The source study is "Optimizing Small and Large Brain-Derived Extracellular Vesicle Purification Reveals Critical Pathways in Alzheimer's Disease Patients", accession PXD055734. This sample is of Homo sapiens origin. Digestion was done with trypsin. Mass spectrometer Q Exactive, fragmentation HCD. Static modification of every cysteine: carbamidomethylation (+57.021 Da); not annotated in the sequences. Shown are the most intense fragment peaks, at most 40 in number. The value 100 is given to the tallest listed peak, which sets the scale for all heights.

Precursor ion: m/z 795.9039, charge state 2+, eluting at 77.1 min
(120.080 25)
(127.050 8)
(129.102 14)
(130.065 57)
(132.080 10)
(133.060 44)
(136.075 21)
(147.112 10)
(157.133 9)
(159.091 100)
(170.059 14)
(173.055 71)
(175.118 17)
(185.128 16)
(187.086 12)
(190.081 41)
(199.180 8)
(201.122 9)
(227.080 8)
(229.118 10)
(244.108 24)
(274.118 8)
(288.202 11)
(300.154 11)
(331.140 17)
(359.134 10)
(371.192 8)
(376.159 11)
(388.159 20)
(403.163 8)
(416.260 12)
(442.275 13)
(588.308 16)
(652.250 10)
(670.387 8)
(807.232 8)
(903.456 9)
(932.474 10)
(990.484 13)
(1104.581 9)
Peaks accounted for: y1 +R (175.118), y4 +GIP (442.275), y6 +LD (670.387), y8 +FD (932.474), imm F (120.080)
Peptide matches:
1. LTSEEVFDLDGIPR: 0.90
Elemental formula: C70H111N17O25; Mass error: -0.3 ppm; Matched intensity: 10%; Bond coverage: 4 of 13; Protein: Serine/threonine-protein phosphatase 2B catalytic subunit beta isoform (PPP3CB, P16298); Order not fixed by the main ion series: L1-V6, F7-D8, L9-D10, G11-P13